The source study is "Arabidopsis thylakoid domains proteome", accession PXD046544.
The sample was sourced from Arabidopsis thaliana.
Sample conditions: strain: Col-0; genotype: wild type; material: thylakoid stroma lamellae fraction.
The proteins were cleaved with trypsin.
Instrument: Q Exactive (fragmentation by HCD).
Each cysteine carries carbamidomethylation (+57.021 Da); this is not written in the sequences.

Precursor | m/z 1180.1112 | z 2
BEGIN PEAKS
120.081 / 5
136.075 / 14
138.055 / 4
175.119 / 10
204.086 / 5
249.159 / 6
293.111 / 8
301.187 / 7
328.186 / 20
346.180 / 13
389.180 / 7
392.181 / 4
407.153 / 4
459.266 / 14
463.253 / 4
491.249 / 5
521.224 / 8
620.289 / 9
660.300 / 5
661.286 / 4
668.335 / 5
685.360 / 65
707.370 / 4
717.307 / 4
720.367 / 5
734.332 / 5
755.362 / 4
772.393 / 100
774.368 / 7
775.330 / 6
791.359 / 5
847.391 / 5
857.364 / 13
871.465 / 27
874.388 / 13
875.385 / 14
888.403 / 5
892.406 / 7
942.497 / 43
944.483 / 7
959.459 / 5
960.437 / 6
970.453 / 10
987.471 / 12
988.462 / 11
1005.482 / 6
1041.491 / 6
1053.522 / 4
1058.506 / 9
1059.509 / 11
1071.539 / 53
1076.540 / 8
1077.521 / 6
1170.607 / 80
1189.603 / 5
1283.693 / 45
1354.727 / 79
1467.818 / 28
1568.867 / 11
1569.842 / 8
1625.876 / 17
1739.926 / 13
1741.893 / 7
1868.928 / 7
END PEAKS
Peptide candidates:
  VDLYENGTIAIVEAVSPELGNR - near certain, 99%
Chemical formula: C103H167N27O36; Precursor mass error: +0.5 ppm; Matched intensity: 84%; Bonds covered: 17 of 21; Order not shown by the fragments: V1-L3, P17-E18, G20-N21
Fragment ions:
136.075  Y immonium
175.119  y1
293.111  int YE
328.186  b3
346.180  y3
392.181  int DLY
407.153  int YEN
459.266  y4
463.253  a4
491.249  b4
521.224  int DLYE
620.289  b5
668.335  y6-NH3
685.360  y6
717.307  b6-NH3
734.332  b6
755.362  y7-NH3
772.393  y7
791.359  b7
871.465  y8
874.388  b8-H2O
875.385  b8-NH3
892.406  b8
942.497  y9
987.471  b9-H2O
988.462  b9-NH3
1005.482  b9
1053.522  y10-H2O
1058.506  b10-H2O
1059.509  b10-NH3
1071.539  y10
1170.607  y11
1189.603  b11
1283.693  y12
1354.727  y13
1467.818  y14
1568.867  y15
1625.876  y16
1739.926  y17